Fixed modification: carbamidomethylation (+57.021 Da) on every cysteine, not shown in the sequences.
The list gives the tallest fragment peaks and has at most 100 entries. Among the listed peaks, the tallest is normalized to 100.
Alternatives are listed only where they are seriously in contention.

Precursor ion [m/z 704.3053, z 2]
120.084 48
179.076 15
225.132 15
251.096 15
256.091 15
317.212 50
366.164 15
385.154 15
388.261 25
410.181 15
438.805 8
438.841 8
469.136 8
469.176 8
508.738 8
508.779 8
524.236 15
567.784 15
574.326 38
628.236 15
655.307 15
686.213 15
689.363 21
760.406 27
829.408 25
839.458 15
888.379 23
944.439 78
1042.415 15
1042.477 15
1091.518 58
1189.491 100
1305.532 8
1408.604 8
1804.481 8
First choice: AFFDS(ph)ADWALGK
Match probability: 99%
PTMs: phosphorylation on S5 | Molecular formula: C63H87N14O21P | Residues whose order the peaks leave open: A1-F2, D4-S5, L10-K12
What each peak is: {"y3": 317.212, "y4": 388.261, "y5": 574.326, "precursor-H3PO4++": 655.307, "y6": 689.363, "y7": 760.406, "y8-H3PO4": 829.408, "y9-H3PO4": 944.439, "y9": 1042.415, "y10-H3PO4": 1091.518, "y10": 1189.491}

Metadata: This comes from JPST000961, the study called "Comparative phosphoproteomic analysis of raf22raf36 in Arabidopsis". The sample was obtained from Arabidopsis thaliana. Proteins were proteolysed with trypsin. Acquisition instrument: TripleTOF 5600.